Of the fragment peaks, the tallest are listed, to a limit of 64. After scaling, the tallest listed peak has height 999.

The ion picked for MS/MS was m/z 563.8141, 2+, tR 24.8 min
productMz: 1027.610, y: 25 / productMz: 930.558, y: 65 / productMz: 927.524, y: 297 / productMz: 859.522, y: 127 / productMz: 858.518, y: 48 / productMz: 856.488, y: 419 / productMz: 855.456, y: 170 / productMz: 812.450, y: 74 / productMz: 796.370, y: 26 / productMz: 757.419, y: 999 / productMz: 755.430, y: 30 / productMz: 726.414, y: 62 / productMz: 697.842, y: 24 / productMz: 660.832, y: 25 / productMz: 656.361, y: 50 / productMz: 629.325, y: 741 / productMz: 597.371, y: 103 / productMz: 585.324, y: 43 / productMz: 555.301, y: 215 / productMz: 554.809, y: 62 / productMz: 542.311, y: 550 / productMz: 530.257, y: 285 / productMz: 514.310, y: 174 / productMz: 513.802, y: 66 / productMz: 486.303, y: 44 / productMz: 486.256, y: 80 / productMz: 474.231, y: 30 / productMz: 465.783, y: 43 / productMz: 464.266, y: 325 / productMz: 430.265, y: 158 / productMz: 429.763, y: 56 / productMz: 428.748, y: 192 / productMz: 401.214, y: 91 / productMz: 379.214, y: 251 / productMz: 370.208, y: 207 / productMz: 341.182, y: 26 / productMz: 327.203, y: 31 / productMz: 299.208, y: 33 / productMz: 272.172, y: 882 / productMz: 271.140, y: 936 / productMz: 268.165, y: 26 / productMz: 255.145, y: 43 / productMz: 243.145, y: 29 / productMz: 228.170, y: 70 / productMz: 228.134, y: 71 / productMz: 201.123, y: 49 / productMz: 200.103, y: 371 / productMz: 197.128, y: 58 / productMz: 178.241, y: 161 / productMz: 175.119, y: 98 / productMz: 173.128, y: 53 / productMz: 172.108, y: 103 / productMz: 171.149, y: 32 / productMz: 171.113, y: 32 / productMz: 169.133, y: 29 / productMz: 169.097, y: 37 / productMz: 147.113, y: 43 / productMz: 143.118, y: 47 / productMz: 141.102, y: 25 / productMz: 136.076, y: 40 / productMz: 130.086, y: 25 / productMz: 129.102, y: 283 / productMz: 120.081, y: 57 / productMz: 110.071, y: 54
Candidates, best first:
1. (carb)-GVAVKVEEPR (very likely, 85%)
Formula: C48H83N15O16; Calculated mass: 1125.6142 Da; Matched intensity: 73%; Bonds covered: 9 of 9; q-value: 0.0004; Taxon: Homo sapiens; Neutral mass: 1125.614 Da; Residues the ladder does not order: none
Assignments:
y6 757.419
b3 271.140
y2 272.172
y5 629.325
y7 856.488
b2 200.103
y8^2 464.266
y8 927.524
y4 530.257
y6^2 379.214
precursor-NH3^2 555.301
b4 370.208
y7^2 428.748
b8 855.456
a2 172.108
b6 597.371
y1 175.119
y3 401.214
internal KVEE 486.256
internal VK 228.170
y9^2 513.802
precursor-H2O^2 554.809
b7 726.414
internal VA-CO 143.118
y2-NH3 255.145
internal AVK 299.208
internal VA 171.113
a3 243.145

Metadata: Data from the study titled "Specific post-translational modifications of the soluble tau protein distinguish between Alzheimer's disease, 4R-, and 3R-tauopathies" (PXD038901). The sample originates from Homo sapiens. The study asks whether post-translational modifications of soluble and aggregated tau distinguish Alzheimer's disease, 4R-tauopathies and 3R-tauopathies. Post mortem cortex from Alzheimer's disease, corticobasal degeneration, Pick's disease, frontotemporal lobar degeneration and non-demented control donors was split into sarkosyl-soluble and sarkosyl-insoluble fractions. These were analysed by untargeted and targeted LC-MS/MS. Sample details: material: post mortem brain cortex. The sample was digested using trypsin. Setup: Orbitrap Fusion Lumos, HCD.